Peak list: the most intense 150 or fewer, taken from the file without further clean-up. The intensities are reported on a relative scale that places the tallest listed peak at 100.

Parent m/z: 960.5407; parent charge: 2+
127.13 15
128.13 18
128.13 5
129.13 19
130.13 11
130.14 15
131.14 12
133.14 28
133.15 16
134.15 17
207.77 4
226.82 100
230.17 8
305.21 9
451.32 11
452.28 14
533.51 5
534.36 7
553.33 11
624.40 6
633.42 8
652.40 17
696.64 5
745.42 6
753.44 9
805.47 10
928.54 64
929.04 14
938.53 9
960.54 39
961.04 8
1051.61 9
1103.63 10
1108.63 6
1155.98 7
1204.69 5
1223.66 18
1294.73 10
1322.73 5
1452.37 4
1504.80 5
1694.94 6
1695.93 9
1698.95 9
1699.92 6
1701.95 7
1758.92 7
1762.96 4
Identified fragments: y1 at 451.32; b1 at 452.28; b2 at 553.33; b3 at 652.40; b4 at 753.44; b6 at 938.53; b7 at 1051.61; b8 at 1108.63; b9 at 1223.66; b10 at 1322.73; y2-CH4SO at 534.36; y3-CH4SO at 633.42; y5-CH4SO at 805.47; y8-CH4SO at 1103.63; y9-CH4SO at 1204.69; a3 at 624.40; a10 at 1294.73; prec-CH4SO^2 at 928.54; prec^2 at 960.54; tag ion at 305.21; reporter at 127.13; reporter at 128.13; reporter at 128.13; reporter at 129.13; reporter at 130.13; reporter at 130.14; reporter at 131.14; reporter at 133.14; reporter at 133.15; reporter at 134.15; prec-CH4SO^2 isotope at 929.04; prec^2 isotope at 961.04
Peptide: [TMTpro]-FTVTGQLGDVM[Oxidation]K[TMTpro]
Posterior probability: 99%
Modifications: a TMTpro tag on the N-terminus, oxidation on M11 and a TMTpro tag on K12 | Monoisotopic mass: 1919.0683 Da | Intensity explained: 70% | Bonds covered: 10 of 11 | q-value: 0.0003 | Protein: Lon protease (lon, Q6MH16) | Organism: Bdellovibrio bacteriovorus

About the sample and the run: Organism(s): Bdellovibrio bacteriovorus HD100. Peptides were generated by digestion with trypsin. Spectrometer: Orbitrap Fusion Lumos.